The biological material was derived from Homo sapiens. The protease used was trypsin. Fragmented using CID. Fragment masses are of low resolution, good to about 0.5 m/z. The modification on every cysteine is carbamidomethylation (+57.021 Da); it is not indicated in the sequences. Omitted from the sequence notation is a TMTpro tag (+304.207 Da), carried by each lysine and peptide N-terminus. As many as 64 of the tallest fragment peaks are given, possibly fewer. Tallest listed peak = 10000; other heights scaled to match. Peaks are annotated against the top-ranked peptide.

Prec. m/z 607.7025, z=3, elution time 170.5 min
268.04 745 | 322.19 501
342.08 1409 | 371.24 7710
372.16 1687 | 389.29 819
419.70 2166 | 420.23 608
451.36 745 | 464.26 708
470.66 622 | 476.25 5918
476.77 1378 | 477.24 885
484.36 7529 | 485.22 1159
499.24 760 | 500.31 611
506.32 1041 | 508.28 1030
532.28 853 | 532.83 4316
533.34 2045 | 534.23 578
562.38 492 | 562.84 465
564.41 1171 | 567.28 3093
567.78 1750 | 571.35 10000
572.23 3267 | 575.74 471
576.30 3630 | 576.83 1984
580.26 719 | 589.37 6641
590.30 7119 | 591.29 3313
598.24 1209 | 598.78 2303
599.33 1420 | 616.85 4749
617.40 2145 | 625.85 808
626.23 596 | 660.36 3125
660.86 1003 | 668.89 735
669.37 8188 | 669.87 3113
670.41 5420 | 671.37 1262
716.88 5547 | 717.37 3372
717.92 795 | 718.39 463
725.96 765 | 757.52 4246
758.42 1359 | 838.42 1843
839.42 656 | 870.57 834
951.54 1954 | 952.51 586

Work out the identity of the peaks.
371.24 is y3; 372.16 is y3 iso1; 484.36 is y4; 485.22 is y4 iso1; 532.83 is b7++; 571.35 is y5; 572.23 is y5 iso1; 576.30 is b8++ or y11++; 599.33 is b2; 616.85 is b9-H2O++; 625.85 is b9++; 660.36 is b10-H2O++; 669.37 is b10++; 670.41 is y6 or b3; 716.88 is b11-H2O++; 725.96 is b11++; 757.52 is y7; 758.42 is y7 iso1; 838.42 is b5; 839.42 is b5 iso1; 870.57 is y8; 951.54 is b6; 952.51 is b6 iso1

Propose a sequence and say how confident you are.
FFAPALISVSLPVR, 0.99

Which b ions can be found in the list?
b2, b5, b6, b7, b9, b10 and b11.

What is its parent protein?
Centromere protein I (CENPI, Q92674), residues 244 to 257.

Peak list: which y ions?
y3, y4, y5, y7 and y8.